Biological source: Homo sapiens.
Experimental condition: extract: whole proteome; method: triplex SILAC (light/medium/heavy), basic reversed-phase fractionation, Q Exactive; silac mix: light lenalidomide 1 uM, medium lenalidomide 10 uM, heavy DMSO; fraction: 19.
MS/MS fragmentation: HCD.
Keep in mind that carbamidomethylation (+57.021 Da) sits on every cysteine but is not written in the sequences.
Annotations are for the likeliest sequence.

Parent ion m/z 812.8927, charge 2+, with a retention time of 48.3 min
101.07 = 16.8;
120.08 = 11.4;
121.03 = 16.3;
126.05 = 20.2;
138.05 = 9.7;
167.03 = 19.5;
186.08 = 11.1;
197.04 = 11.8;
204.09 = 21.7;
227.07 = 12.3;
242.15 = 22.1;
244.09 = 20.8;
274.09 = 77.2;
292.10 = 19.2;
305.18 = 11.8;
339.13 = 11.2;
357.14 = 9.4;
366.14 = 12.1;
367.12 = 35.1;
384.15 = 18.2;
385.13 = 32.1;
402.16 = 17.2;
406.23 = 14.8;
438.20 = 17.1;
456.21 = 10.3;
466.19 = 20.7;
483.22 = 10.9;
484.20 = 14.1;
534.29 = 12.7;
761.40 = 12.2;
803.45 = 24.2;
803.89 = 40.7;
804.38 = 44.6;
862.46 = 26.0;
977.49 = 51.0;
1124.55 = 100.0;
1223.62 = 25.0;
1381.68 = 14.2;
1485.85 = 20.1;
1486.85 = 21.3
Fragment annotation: 305.18 = y3; 406.23 = y4; 534.29 = y5; 761.40 = y7; 862.46 = y8; 977.49 = y9; 1124.55 = y10; 1223.62 = y11; 1381.68 = y13; 244.09 = b2; 402.16 = b4; 227.07 = b2-NH3; 384.15 = b4-H2O; 385.13 = b4-NH3; 483.22 = b5-H2O; 484.20 = b5-NH3; 101.07 = a1; 803.89 = parent-H2O++; 804.38 = parent-NH3++; 242.15 = int IQ; 120.08 = imm(F)
Plausible peptides:
  QDGTVFDTNIQTSAK (99%)
Formula: C68H109N19O27 | Bonds covered: 9 of 14 | Taxon: Homo sapiens | Neutral mass: 1623.771 Da